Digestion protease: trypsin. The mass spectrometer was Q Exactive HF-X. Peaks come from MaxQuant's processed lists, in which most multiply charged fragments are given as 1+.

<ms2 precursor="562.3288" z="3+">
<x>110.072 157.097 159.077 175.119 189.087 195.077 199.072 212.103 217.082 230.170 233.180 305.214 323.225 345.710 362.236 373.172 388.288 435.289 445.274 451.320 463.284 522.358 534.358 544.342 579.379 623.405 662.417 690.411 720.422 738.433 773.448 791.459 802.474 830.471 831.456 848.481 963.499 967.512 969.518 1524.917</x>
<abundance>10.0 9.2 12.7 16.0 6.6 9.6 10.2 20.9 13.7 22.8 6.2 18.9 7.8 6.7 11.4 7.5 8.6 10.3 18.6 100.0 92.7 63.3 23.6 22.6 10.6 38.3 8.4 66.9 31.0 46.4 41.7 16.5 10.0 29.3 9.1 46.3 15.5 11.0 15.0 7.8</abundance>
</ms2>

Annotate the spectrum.
451.320 y_1 +K(tmtpro), 522.358 y_2 +A, 623.405 y_3 +T, 738.433 y_4 +D, 362.236 b_1 +(tmtpro)-G, 463.284 b_2 +T, 690.411 b_4 +VQ, 791.459 b_5 +T, 848.481 b_6 +G, 720.422 y_4-H2O, 445.274 b_2-H2O, 544.342 b_3-H2O, 773.448 b_5-H2O, 830.471 b_6-H2O, 831.456 b_6-NH3, 435.289 a_2, 534.358 a_3, 662.417 a_4, 157.097 internal GV, 159.077 internal TG, 189.087 internal DT-CO, 199.072 internal DT-H2O, 217.082 internal DT, 373.172 internal TGVD, 305.214 intact tag

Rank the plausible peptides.
(tmtpro)-GTVQTGVDTAK(tmtpro)
ID confidence: confident, 99%

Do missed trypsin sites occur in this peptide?
None were missed.

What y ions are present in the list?
y1, y2, y3 and y4.

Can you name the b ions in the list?
b1, b2, b4, b5 and b6.